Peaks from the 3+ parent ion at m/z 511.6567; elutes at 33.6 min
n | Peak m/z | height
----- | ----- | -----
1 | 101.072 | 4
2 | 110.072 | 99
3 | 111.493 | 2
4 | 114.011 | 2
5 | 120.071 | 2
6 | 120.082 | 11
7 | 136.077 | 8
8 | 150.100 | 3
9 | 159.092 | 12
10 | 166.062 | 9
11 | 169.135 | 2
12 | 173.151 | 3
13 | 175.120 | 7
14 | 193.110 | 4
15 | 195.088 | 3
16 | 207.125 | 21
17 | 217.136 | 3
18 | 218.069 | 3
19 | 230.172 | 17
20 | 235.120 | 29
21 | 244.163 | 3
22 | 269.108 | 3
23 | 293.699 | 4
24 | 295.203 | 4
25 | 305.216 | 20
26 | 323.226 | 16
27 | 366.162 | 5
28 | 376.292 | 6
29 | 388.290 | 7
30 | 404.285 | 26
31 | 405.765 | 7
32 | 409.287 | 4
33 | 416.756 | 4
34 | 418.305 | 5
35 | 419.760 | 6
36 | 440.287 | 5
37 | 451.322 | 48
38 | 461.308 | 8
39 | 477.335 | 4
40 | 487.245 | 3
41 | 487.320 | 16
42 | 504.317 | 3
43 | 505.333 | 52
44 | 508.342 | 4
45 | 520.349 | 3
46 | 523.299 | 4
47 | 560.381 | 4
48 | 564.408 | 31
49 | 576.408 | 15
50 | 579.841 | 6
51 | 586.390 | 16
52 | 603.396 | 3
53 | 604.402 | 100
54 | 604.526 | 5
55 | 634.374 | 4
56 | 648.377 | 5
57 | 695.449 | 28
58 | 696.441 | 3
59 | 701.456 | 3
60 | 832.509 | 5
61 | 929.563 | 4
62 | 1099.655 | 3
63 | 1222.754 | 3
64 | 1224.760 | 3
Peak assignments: 110.072 -> H immonium; 207.125 -> PH-28 internal; 235.120 -> PH internal; 269.108 -> HM internal; 305.216 -> tag ion; 366.162 -> PHM internal; 376.292 -> a1; 404.285 -> b1; 416.756 -> y4^2; 419.760 -> b5^2; 451.322 -> y1; 477.335 -> a2; 487.320 -> b2-18; 505.333 -> b2; 564.408 -> y2; 576.408 -> a3; 586.390 -> b3-18; 604.402 -> b3; 695.449 -> y3; 701.456 -> b4; 832.509 -> y4; 929.563 -> y5
Candidate: [+304.2071]-VTVPHMIK[+304.2071]
Estimated confidence: secure
Mods: a TMTpro tag on the N-terminus and a TMTpro tag on K8
Elemental formula: C58[13C]14H123N13[15N]4O16S
Theoretical neutral mass: 1531.9406 Da
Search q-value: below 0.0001
Protein: Ras-specific guanine nucleotide-releasing factor 2 (Rasgrf2, P70392)
Residues the ladder does not order: none

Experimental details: Species sampled: Mus musculus. Conditions of this sample: material: medial prefrontal cortex. The digestion used trypsin. Acquisition instrument: Orbitrap Fusion Lumos.